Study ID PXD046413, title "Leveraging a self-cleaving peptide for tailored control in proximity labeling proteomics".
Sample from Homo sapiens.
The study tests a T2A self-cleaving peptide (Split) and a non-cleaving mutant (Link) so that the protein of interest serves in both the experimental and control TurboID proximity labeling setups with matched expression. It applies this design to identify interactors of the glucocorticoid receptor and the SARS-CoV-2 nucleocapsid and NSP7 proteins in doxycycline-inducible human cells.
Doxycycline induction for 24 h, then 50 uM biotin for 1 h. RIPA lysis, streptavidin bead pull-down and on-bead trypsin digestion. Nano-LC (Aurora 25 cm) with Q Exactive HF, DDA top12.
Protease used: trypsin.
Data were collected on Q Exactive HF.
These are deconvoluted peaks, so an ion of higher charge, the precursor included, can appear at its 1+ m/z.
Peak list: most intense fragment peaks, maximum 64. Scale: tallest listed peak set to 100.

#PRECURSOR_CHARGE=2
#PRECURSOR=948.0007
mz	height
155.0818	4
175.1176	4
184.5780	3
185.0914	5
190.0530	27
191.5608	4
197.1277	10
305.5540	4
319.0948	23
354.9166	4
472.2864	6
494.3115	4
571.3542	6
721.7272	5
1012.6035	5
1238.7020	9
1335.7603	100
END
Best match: [+42.0106]-M[+15.9949]ELQPPEASIAVVSIPR
How sure: confident, 99%
Modified residues: acetylation on the N-terminus and oxidation on M1; Formula: C83H139N21O27S; Theoretical neutral mass: 1893.9870 Da; Precursor mass error: -0.1 ppm; Intensity explained: 81%; Taxon: Homo sapiens
Ions assigned:
| m/z | ion |
|---|---|
| 175.1176 | y1 |
| 190.0530 | b1 |
| 319.0948 | b2 |
| 472.2864 | y4 |
| 571.3542 | y5 |
| 1012.6035 | y10 |
| 1238.7020 | y12 |
| 1335.7603 | y13 |